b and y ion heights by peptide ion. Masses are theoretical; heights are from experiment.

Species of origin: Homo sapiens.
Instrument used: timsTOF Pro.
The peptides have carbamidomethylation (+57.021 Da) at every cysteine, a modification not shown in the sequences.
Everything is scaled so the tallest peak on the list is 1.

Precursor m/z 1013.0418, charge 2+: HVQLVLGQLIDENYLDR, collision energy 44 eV
237.135 = 0.103 [b2]
290.146 = 0.103 [y2]
365.193 = 0.168 [b3]
403.230 = 0.242 [y3]
478.277 = 0.260 [b4]
577.346 = 1.000 [b5]
680.336 = 0.146 [y5]
690.430 = 0.370 [b6]
747.451 = 0.267 [b7]
809.379 = 0.201 [y6]
875.510 = 0.333 [b8]
924.406 = 0.319 [y7]
988.594 = 0.176 [b9]
1037.490 = 0.146 [y8]
1101.678 = 0.092 [b10]
1150.574 = 0.132 [y9]
1278.632 = 0.084 [y10]
1335.654 = 0.040 [y11]
1345.747 = 0.084 [b12]
1448.738 = 0.183 [y12]
1547.806 = 0.117 [y13]

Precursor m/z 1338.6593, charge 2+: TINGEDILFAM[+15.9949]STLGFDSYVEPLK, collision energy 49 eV
357.250 = 0.747 [y3]
486.292 = 0.493 [y4]
515.246 = 1.000 [b5]
743.357 = 0.916 [b7]
748.424 = 0.141 [y6]
835.456 = 0.437 [y7]
950.483 = 0.282 [y8]
1003.509 = 0.408 [b9]
1074.547 = 0.310 [b10]
1154.573 = 0.211 [y10]
1221.582 = 0.169 [b11]
1308.614 = 0.704 [b12]
1455.737 = 0.690 [y13]

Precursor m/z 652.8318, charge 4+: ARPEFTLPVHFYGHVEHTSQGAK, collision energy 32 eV
275.171 = 0.221 [y3]
351.682 = 0.479 [b6++]
364.688 = 0.521 [y7++]
403.230 = 0.359 [y4]
408.224 = 0.207 [b7++]
429.209 = 0.548 [y8++]
454.241 = 0.364 [b4]
456.751 = 0.364 [b8++]
478.743 = 0.558 [y9++]
490.262 = 0.378 [y5]
547.273 = 0.295 [y10++]
574.814 = 0.493 [b10++]
575.784 = 0.175 [y11++]
591.310 = 0.300 [y6]
601.309 = 0.364 [b5]
648.348 = 0.327 [b11++]
657.315 = 0.281 [y12++]
702.357 = 0.608 [b6]
728.369 = 0.645 [y7]
730.849 = 0.263 [y13++]
758.391 = 0.240 [b13++]
799.379 = 0.240 [y14++]
815.441 = 1.000 [b7]
826.920 = 0.258 [b14++]
848.913 = 0.106 [y15++]
857.411 = 0.304 [y8]
876.454 = 0.226 [b15++]
897.440 = 0.650 [y16++]
940.976 = 0.336 [b16++]
956.480 = 0.217 [y9]
1009.505 = 0.129 [b17++]
1011.562 = 0.341 [b9]
1078.040 = 0.221 [y19++]
1093.538 = 0.120 [y10]
1150.560 = 0.115 [y11]
1313.623 = 0.244 [y12]
1515.774 = 0.258 [b13]

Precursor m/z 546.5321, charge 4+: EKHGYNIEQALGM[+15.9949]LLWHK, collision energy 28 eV
284.172 = 0.477 [y2]
292.171 = 0.294 [y4++]
348.713 = 0.365 [y5++]
365.169 = 0.320 [b6++]
395.204 = 0.568 [b3]
422.231 = 0.335 [y6++]
450.742 = 0.538 [y7++]
452.225 = 0.528 [b4]
470.251 = 0.421 [y3]
486.233 = 0.427 [b8++]
507.284 = 0.284 [y8++]
542.802 = 0.421 [y9++]
550.262 = 0.472 [b9++]
583.335 = 1.000 [y4]
585.781 = 0.188 [b10++]
606.832 = 0.325 [y10++]
615.289 = 0.203 [b5]
670.833 = 0.305 [b12++]
671.353 = 0.365 [y11++]
696.419 = 0.477 [y5]
729.331 = 0.305 [b6]
842.416 = 0.183 [b7]
843.455 = 0.051 [y6]
857.435 = 0.264 [b15++]
900.476 = 0.305 [y7]
971.458 = 0.218 [b8]
1013.560 = 0.259 [y8]
1084.597 = 0.208 [y9]
1099.517 = 0.051 [b9]

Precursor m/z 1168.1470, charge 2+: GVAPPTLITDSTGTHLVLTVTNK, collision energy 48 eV
362.203 = 1.000 [y3]
461.272 = 0.664 [y4]
523.287 = 0.394 [b6]
562.320 = 0.180 [y5]
636.372 = 0.508 [b7]
675.404 = 0.844 [y6]
749.456 = 0.353 [b8]
887.556 = 0.664 [y8]
1182.684 = 0.582 [y11]
1370.764 = 0.090 [y13]

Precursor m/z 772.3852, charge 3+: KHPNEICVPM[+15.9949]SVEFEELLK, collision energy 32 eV
239.132 = 0.215 [b4++]
260.197 = 0.141 [y2]
266.161 = 0.122 [b2]
360.195 = 0.159 [b6++]
363.214 = 0.093 [b3]
373.281 = 0.145 [y3]
440.211 = 0.252 [b7++]
454.242 = 0.023 [y7++]
477.257 = 0.042 [b4]
489.745 = 0.358 [b8++]
502.324 = 0.171 [y4]
503.776 = 0.150 [y8++]
538.271 = 0.134 [b9++]
606.299 = 0.085 [b5]
611.789 = 0.118 [b10++]
620.810 = 0.175 [y10++]
631.366 = 0.111 [y5]
655.305 = 0.116 [b11++]
669.336 = 1.000 [y11++]
704.839 = 0.092 [b12++]
718.871 = 0.113 [y12++]
719.383 = 0.155 [b6]
769.361 = 0.109 [b13++]
778.435 = 0.175 [y6]
798.886 = 0.018 [y13++]
842.895 = 0.058 [b14++]
855.428 = 0.106 [y14++]
879.414 = 0.178 [b7]
907.416 = 0.106 [b15++]
907.477 = 0.236 [y7]
971.937 = 0.078 [b16++]
978.483 = 0.210 [b8]
1006.546 = 0.081 [y8]
1025.497 = 0.111 [y17++]
1028.479 = 0.090 [b17++]
1085.021 = 0.079 [b18++]
1093.578 = 0.125 [y9]
1094.027 = 0.153 [y18++]
1222.571 = 0.106 [b10]
1240.613 = 0.046 [y10]
1337.666 = 0.183 [y11]
1436.734 = 0.055 [y12]

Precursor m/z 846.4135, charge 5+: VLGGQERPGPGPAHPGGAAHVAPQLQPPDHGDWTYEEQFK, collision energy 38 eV
213.160 = 0.980 [b2]
270.181 = 0.670 [b3]
422.240 = 0.146 [y3]
455.261 = 0.553 [b5]
551.282 = 0.466 [y4]
608.825 = 0.301 [b13++]
677.355 = 0.485 [b14++]
680.325 = 0.350 [y5]
720.315 = 0.583 [y11++]
725.881 = 0.612 [b15++]
740.405 = 0.117 [b7]
754.392 = 0.738 [b16++]
826.355 = 0.194 [y13++]
843.388 = 0.097 [y6]
874.881 = 0.631 [y14++]
894.479 = 0.622 [b9]
922.469 = 0.670 [b20++]
944.436 = 0.388 [y7]
972.003 = 0.311 [b21++]
995.453 = 0.466 [y16++]
1007.522 = 0.495 [b22++]
1048.553 = 0.126 [b11]
1108.008 = 1.000 [y18++]
1143.527 = 0.417 [y19++]
1193.061 = 0.311 [y20++]
1651.702 = 0.107 [y13]

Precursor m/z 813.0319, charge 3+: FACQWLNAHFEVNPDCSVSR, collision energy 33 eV
219.113 = 0.281 [b2]
262.151 = 0.184 [y2]
361.219 = 0.260 [y3]
379.143 = 0.326 [b3]
410.685 = 0.561 [y7++]
448.251 = 0.184 [y4]
467.706 = 0.546 [y8++]
507.202 = 0.311 [b4]
517.240 = 0.158 [y9++]
564.756 = 0.377 [b9++]
608.282 = 0.286 [y5]
638.290 = 0.230 [b10++]
655.296 = 0.347 [y11++]
693.281 = 0.377 [b5]
702.811 = 0.194 [b11++]
723.309 = 0.122 [y6]
723.825 = 0.271 [y12++]
752.346 = 0.342 [b12++]
759.344 = 0.377 [y13++]
806.365 = 0.505 [b6]
809.367 = 1.000 [b13++]
816.365 = 0.255 [y14++]
820.362 = 0.286 [y7]
872.907 = 0.352 [y15++]
920.408 = 0.189 [b7]
934.405 = 0.332 [y8]
965.947 = 0.515 [y16++]
1029.976 = 0.510 [y17++]
1033.473 = 0.117 [y9]
1109.991 = 0.449 [y18++]
1128.504 = 0.347 [b9]
1145.510 = 0.224 [y19++]
1162.516 = 0.219 [y10]
1309.584 = 0.219 [y11]
1404.615 = 0.143 [b11]
1446.643 = 0.219 [y12]
1617.727 = 0.235 [b13]
1631.723 = 0.306 [y14]

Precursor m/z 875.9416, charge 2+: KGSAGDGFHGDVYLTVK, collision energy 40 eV
246.181 = 0.956 [y2]
344.193 = 1.000 [b4]
347.229 = 0.769 [y3]
401.214 = 0.604 [b5]
460.313 = 0.253 [y4]
516.241 = 0.264 [b6]
623.376 = 0.703 [y5]
720.331 = 0.517 [b8]
722.445 = 0.736 [y6]
857.390 = 0.121 [b9]
894.493 = 0.461 [y8]
914.411 = 0.956 [b10]
1029.438 = 0.297 [b11]
1031.552 = 0.308 [y9]
1128.507 = 0.406 [b12]
1235.642 = 0.264 [y11]
1291.570 = 0.231 [b13]
1404.654 = 0.264 [b14]
1505.702 = 0.110 [b15]

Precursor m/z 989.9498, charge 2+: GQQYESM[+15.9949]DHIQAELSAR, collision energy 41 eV
246.156 = 0.902 [y2]
314.146 = 1.000 [b3]
333.188 = 0.685 [y3]
446.272 = 0.793 [y4]
477.209 = 0.500 [b4]
575.315 = 0.880 [y5]
606.252 = 0.261 [b5]
646.352 = 0.587 [y6]
693.284 = 0.337 [b6]
774.410 = 0.576 [y7]
840.319 = 0.272 [b7]
887.495 = 0.130 [y8]
1024.553 = 0.109 [y9]
1092.405 = 0.370 [b9]
1139.580 = 0.739 [y10]
1333.548 = 0.467 [b11]
1373.648 = 0.120 [y12]
1404.585 = 0.630 [b12]